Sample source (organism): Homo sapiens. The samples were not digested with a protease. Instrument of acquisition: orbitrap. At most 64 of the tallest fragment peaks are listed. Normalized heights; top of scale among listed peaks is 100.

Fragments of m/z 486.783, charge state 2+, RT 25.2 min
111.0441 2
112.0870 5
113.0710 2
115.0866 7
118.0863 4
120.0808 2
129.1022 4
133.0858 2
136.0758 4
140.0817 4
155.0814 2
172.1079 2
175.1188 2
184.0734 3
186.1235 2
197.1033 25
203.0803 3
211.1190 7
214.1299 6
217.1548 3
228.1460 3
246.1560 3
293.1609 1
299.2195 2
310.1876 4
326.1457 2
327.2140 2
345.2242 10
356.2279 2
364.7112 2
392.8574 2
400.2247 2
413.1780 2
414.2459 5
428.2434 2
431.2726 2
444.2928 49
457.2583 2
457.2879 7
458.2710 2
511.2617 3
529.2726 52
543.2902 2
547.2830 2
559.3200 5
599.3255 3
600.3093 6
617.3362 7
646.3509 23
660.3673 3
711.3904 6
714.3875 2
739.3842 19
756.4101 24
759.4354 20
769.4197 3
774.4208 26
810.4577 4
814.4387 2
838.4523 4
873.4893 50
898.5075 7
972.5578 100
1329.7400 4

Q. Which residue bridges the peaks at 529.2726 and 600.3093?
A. They sit 71.0367 apart, and that matches alanine (A) (residue mass 71.0371).

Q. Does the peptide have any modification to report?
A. No, there is none to report.

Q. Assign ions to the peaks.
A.
- 118.0863: y1
- 217.1548: y2
- 444.2928: y4
- 559.3200: y5
- 646.3509: y6
- 759.4354: y7
- 458.2710: y8^2
- 214.1299: b2
- 327.2140: b3
- 414.2459: b4
- 529.2726: b5
- 600.3093: b6
- 756.4101: b7
- 428.2434: b8^2
- 356.2279: y3-NH3
- 898.5075: y8-NH3
- 197.1033: b2-NH3
- 310.1876: b3-NH3
- 511.2617: b5-H2O
- 739.3842: b7-NH3
- 838.4523: b8-NH3
- 299.2195: a3
- 972.5578: precursor
- 228.1460: internal-AR
- 112.0870: imm(R-NH3)

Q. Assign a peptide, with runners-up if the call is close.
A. GRISDARVV 99%

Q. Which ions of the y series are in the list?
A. y1, y2, y4, y5, y6, y7 and y8.